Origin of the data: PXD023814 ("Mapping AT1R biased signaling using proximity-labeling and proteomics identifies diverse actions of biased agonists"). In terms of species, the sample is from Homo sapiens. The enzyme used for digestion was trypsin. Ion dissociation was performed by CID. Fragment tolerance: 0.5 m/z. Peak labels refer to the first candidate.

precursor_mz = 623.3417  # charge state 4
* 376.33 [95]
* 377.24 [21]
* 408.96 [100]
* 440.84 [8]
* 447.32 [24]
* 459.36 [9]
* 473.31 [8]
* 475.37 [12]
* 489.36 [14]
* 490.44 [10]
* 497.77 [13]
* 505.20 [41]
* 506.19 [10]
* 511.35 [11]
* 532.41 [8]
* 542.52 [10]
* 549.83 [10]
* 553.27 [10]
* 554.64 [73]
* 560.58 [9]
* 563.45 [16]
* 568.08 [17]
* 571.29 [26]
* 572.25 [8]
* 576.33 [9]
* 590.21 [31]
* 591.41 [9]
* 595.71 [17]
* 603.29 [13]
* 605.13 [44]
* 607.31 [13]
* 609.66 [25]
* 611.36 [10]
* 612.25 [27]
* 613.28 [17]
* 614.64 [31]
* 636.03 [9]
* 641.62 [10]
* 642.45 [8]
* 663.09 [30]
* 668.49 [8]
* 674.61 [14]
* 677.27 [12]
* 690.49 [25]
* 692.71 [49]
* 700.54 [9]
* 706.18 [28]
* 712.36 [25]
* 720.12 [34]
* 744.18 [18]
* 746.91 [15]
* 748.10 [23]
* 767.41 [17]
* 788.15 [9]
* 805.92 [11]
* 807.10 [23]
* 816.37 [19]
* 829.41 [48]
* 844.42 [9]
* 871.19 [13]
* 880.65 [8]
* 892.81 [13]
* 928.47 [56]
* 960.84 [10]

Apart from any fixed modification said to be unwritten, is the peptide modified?
Yes, the peptide carries a TMT 6/10/11-plex tag on the N-terminus and a TMT 6/10/11-plex tag on K18.

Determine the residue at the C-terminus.
Lysine (K)

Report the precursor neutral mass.
From (m/z − 1.00728) × 4 we get 2489.338 Da.

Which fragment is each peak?
m/z 376.33: y(1)
m/z 475.37: y(2)
m/z 590.21: y(3)
m/z 816.37: y(5)
m/z 408.96: y(5)^2+
m/z 692.71: y(10)^2+
m/z 805.92: y(12)^2+
m/z 571.29: b(3)
m/z 767.41: b(5)
m/z 440.84: b(6)^2+
m/z 605.13: b(9)^2+
m/z 553.27: b(3)-H2O
m/z 377.24: y(1) isotope
m/z 572.25: b(3) isotope

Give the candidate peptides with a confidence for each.
[+229.1629]-QNVPVINITYDSTPEDVK[+229.1629]
ID confidence: near certain, 99%
Other possibilities: none in contention

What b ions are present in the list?
b3, b5, b6 and b9.